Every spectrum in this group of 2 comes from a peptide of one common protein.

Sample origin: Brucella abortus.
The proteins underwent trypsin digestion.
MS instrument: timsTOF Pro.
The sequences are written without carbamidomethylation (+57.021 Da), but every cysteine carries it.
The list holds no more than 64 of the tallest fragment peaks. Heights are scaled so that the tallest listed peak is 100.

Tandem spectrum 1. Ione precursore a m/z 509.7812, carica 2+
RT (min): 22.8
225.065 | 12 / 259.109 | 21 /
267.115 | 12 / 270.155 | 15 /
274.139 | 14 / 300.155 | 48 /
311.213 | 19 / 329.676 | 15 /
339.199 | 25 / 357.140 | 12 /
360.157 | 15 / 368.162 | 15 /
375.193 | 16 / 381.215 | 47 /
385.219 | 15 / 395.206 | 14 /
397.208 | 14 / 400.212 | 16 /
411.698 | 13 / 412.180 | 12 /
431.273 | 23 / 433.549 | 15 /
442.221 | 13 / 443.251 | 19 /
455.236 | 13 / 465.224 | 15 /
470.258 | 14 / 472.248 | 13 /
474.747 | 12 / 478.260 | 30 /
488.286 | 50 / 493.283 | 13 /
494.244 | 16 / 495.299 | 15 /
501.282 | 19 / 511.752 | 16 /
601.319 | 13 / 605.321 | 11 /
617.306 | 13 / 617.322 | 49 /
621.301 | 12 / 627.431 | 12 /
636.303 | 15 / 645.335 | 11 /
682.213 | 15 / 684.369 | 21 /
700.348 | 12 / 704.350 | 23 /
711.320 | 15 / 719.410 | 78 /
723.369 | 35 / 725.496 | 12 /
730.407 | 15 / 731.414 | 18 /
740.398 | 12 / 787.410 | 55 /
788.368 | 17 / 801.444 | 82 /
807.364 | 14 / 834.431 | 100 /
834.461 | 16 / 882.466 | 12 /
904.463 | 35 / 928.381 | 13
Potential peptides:
#1 LADPQLYAK - 0.95
Labelled peaks:
b3+ 300.16
y3+ 381.22
b4+ 397.21
int ADPQ 412.18
y5-NH3+ 605.32
y6+ 719.41
y7+ 834.43

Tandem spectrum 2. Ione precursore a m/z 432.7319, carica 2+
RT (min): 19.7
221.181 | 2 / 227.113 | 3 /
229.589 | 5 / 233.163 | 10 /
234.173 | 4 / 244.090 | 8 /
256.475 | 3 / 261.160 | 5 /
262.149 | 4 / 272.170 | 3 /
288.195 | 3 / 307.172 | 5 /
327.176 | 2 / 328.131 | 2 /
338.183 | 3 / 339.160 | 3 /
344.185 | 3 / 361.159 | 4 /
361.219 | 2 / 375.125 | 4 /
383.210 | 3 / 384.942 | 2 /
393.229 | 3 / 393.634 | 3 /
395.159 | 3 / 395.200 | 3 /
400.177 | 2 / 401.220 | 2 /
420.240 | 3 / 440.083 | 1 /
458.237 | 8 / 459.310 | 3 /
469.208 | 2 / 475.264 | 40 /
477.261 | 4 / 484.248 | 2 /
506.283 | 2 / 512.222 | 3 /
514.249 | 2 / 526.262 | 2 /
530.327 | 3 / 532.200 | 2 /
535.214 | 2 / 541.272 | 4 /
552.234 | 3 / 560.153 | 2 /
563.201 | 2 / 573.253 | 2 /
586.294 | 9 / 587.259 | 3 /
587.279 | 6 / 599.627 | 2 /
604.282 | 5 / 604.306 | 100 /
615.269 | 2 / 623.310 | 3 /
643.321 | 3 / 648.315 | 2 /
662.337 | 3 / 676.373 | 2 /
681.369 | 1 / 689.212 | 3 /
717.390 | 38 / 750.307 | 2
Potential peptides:
#1 FLENVSR - 0.99
Labelled peaks:
a2+ 233.16
b2+ 261.16
y2+ 262.15
y3+ 361.22
y4-NH3+ 458.24
y4+ 475.26
b5-NH3+ 586.29
y5-NH3+ 587.28
y5+ 604.31
y6+ 717.39

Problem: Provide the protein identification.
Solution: ABC transporter, ATP-binding protein (BruAb1_1738, Q57BC8).

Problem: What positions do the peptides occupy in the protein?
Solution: FLENVSR (178-184), LADPQLYAK (559-567).

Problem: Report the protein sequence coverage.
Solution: They cover 16 of 605 residues (3%).